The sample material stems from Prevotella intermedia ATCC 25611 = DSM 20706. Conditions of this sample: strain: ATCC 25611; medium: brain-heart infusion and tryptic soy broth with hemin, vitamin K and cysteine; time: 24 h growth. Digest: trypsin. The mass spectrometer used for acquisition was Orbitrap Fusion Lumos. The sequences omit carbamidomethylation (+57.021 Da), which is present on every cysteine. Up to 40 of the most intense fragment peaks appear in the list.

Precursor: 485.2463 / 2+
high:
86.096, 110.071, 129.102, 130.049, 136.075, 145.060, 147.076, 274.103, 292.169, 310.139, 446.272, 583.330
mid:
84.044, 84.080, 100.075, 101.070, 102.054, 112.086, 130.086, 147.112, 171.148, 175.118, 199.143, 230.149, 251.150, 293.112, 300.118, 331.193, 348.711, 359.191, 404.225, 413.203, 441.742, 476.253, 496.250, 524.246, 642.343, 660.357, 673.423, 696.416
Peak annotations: {"y1": 147.076, "y2": 310.139, "b2": 230.149, "b3": 359.191, "b6": 660.357, "y1-NH3": 130.049, "y2-NH3": 293.112, "b6-H2O": 642.343, "a3": 331.193, "E-H2O immonium": 84.044, "K-NH3 immonium": 84.080, "L/I immonium": 86.096, "Q immonium": 101.070, "E immonium": 102.054, "Y immonium": 136.075}
Rank 1: TKESTLYQ
Confidence in the match: 0.95
PTMs: none; Molecular formula: C42H68N10O16; Matched intensity: 44%; Bonds covered: 4 of 7; Peptide ends: one end was not made by the enzyme